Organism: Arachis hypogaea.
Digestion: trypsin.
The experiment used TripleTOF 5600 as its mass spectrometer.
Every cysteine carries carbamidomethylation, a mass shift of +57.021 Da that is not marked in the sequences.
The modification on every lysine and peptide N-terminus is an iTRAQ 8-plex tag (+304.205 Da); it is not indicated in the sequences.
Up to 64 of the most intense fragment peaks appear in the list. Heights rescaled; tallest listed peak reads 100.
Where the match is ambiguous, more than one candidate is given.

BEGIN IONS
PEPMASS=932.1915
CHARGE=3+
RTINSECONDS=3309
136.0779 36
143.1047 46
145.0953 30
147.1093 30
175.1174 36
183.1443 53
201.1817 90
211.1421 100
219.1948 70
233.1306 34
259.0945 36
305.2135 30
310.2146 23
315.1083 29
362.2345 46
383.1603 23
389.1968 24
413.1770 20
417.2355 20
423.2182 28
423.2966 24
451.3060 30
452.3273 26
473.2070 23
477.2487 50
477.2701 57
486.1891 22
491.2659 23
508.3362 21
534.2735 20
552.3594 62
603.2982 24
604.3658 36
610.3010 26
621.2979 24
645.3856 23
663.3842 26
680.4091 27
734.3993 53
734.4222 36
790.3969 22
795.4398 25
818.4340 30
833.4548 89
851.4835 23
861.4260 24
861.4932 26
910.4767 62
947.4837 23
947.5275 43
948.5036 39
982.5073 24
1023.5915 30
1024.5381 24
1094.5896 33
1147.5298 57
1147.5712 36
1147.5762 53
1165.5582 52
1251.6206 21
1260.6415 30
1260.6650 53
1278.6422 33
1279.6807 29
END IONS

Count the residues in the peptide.
A total of 21 residues.

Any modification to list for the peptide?
Yes, report deamidation on N2.

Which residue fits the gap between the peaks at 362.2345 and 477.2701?
Delta = 115.0356; match: asparagine (N) with deamidation (residue mass 115.0269).

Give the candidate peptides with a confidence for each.
* GN(deam)GSLVNMSLPIVLAIDDQTK	near certain, 98%

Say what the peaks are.
b6 = 833.4548; y2 = 552.3594; y5 = 910.4767; b2 = 477.2701; b10-H2O = 1260.6650; b5 = 734.3993; b9 = 1165.5582; b1 = 362.2345; b7 = 947.5275; b9-H2O = 1147.5712; b10 = 1278.6422; y7 = 1094.5896; y1 = 451.3060; y3 = 680.4091; y3-NH3 = 663.3842; y4 = 795.4398; b4 = 621.2979; b4-H2O = 603.2982; b3 = 534.2735

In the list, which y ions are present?
y1, y2, y3, y4, y5 and y7.